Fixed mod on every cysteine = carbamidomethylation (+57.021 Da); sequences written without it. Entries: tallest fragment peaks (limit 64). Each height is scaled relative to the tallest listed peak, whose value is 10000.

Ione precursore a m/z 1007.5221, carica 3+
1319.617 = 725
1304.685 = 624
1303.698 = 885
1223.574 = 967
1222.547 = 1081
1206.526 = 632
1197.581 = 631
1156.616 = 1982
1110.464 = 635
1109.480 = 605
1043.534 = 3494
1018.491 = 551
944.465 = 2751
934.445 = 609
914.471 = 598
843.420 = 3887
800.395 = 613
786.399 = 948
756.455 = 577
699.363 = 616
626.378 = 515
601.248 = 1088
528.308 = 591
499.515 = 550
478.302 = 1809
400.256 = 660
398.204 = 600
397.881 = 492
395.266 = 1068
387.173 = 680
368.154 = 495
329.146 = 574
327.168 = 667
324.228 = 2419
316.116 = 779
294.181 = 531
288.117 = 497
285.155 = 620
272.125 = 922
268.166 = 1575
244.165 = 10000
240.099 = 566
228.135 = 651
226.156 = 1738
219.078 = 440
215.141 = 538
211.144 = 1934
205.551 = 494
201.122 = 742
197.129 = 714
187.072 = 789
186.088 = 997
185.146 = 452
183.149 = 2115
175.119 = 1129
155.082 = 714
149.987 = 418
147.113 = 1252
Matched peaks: [(147.113, "y(1)"), (244.165, "y(2)"), (400.256, "y(4)"), (528.308, "y(5)"), (786.399, "y(7)"), (843.420, "y(8)"), (944.465, "y(9)"), (1043.534, "y(10)"), (1156.616, "y(11)"), (1303.698, "y(12)"), (219.078, "b(2)"), (1109.480, "b(11)"), (1222.547, "b(12)"), (1319.617, "b(13)"), (226.156, "y(2)-H2O"), (387.173, "b(4)-H2O"), (183.149, "IP-CO internal"), (186.088, "QG internal"), (187.072, "GE internal"), (197.129, "VP internal"), (201.122, "VT internal"), (211.144, "IP internal"), (228.135, "GAV internal"), (285.155, "QGV internal"), (288.117, "TGE internal"), (316.116, "GEE internal"), (324.228, "IPI internal"), (395.266, "PILA internal")]
Leading candidate: MSVSMTMNGAVIPILATFIVTGEEQGVPK (prob. 99%)
Chemical formula: C133H222N32O41S3
Calculated mass: 3019.5432 Da
Precursor mass error: +0.4 ppm
Explained intensity: 68%
Bonds covered: 14 of 28
Measured neutral mass: 3019.544 Da

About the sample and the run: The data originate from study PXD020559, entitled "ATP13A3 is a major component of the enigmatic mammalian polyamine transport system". Source organism: Cricetulus griseus. The study asks why mutant Chinese hamster ovary cells (CHO-MG) take up less polyamine and resist the polyamine synthesis inhibitor MGBG. Label-free membrane proteomics compared four biological replicates each of wild-type CHO and CHO-MG cells, alongside genome sequencing and knockdown or complementation of ATP13A3. Sample conditions: strain: CHO cells; material: cells; extract: membrane fraction. Proteins were cut into peptides with trypsin. Instrument used: Q Exactive HF. These are deconvoluted peaks, so an ion of higher charge, the precursor included, can appear at its 1+ m/z.